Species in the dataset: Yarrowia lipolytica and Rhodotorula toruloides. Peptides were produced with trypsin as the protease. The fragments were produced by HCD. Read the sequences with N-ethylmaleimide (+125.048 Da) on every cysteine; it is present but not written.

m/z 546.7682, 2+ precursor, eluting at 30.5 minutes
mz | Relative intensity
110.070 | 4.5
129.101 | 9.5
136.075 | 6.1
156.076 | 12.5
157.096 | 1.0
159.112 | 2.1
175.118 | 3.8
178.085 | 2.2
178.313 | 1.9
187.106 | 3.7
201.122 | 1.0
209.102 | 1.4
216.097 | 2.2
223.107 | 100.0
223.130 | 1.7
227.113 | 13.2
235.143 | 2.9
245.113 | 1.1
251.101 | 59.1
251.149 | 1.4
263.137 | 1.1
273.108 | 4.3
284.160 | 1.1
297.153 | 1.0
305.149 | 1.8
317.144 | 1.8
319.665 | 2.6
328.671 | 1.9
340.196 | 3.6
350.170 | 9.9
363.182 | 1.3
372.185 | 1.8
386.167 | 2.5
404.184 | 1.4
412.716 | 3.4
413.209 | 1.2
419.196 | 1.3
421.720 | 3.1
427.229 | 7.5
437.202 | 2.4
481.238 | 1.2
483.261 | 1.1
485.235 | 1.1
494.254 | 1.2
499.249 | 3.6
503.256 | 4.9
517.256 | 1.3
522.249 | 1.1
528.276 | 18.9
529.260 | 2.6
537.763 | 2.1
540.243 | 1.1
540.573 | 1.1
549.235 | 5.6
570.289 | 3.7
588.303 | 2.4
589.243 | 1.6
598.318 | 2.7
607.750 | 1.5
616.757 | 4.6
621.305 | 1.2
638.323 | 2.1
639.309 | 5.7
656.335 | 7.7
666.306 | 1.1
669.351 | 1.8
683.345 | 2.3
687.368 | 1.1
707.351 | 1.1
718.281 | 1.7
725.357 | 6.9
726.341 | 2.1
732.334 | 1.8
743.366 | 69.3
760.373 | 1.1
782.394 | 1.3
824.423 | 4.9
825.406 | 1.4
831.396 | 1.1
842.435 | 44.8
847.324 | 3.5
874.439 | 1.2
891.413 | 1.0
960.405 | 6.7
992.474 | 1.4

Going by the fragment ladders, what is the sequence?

Neutral precursor mass: 1091.522 Da, from m/z 546.7682 at charge 2+.

y ions, from the C-terminus, starting at water plus a proton (19.018):
y1 156.076: +137.058 = H
y2 227.113: +71.037 = A
y3 340.196: +113.083 = L/I
y4 427.229: +87.033 = S
y5 528.276: +101.047 = T
y6 656.335: +128.059 = Q
y7 743.366: +87.031 = S
y8 842.435: +99.069 = V
Gap from the last y ion to MH+: 250.09 = tentatively S + Y, order unknown

Start at 1.007 (a proton) and follow the b series from the N-terminus:
b2 251.101: +250.094 = tentatively S + Y, order unknown
b3 350.170: +99.069 = V
b4 437.202: +87.032 = S
b6 666.306: +229.104 = tentatively Q + T, order unknown

Sequence with mass gaps: [250.094]VSQTSLAH. Mass does not tell L from I, so L stands for either.

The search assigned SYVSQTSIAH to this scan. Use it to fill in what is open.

250.094: SY, 250.095 by calculation
Whole peptide: calculated 1091.525 Da, measured 1091.522.

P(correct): 0.99
Fragment matches: 156.076 (y1+); 227.113 (y2+); 340.196 (y3+); 427.229 (y4+); 528.276 (y5+); 656.335 (y6+); 328.671 (y6++); 743.366 (y7+); 372.185 (y7++); 842.435 (y8+); 421.720 (y8++); 503.256 (y9++); 251.101 (b2+); 350.170 (b3+); 437.202 (b4+); 666.306 (b6+); 209.102 (y2-H2O+); 638.323 (y6-H2O+); 639.309 (y6-NH3+); 319.665 (y6-H2O++); 725.357 (y7-H2O+); 726.341 (y7-NH3+); 363.182 (y7-H2O++); 824.423 (y8-H2O+); 825.406 (y8-NH3+); 412.716 (y8-H2O++); 413.209 (y8-NH3++); 419.196 (b4-H2O+); 223.107 (a2+); 537.763 (precursor-H2O++); 159.112 (VS-CO internal); 187.106 (VS internal); 201.122 (SI internal); 216.097 (SQ internal); 235.143 (YV-CO internal); 263.137 (YV internal); 317.144 (SQT internal); 110.070 (immonium H); 136.075 (immonium Y)